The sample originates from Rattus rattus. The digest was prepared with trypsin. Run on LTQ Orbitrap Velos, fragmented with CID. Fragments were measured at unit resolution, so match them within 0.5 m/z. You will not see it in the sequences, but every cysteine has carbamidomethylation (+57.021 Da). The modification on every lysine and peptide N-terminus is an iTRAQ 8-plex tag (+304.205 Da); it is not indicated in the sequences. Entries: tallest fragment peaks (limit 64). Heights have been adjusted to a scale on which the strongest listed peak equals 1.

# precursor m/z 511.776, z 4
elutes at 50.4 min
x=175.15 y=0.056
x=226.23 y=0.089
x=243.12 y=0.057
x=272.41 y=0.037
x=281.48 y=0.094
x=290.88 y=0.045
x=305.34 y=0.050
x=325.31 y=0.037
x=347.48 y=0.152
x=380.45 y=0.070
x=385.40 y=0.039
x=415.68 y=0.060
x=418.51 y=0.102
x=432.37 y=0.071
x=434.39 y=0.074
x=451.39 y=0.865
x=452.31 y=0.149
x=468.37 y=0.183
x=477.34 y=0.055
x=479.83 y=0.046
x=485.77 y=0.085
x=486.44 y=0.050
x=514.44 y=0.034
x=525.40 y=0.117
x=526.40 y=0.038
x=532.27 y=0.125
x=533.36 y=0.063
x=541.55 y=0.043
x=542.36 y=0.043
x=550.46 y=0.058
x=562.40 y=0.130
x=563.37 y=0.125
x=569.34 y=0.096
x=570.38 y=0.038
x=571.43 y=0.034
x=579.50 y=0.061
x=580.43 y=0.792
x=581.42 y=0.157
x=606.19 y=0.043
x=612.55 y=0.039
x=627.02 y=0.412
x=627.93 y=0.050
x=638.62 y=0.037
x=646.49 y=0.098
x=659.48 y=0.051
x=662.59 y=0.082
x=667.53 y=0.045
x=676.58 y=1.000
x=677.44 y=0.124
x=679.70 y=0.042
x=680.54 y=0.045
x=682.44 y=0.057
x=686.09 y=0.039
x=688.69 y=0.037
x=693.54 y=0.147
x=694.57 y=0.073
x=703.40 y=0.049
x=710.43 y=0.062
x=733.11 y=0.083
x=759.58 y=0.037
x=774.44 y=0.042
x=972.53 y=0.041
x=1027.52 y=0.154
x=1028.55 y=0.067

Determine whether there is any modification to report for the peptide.
Affirmative: oxidation on M4.

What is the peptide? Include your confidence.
{"YGPM[+15.9949]EEPQVIEK": "almost certain, 99%"}

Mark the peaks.
226.23 = y1 2+, 347.48 = y3 2+, 434.39 = y1-NH3, 451.39 = y1, 452.31 = y1 13C, 468.37 = b1, 514.44 = b6 2+, 525.40 = b2, 526.40 = b2 13C, 562.40 = y2-H2O, 580.43 = y2, 581.42 = y2 13C, 627.02 = b8 2+, 638.62 = y8 2+, 676.58 = b9 2+, 693.54 = y3, 694.57 = y3 13C, 733.11 = b10 2+, 1027.52 = b6, 1028.55 = b6 13C

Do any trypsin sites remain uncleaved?
No site was missed.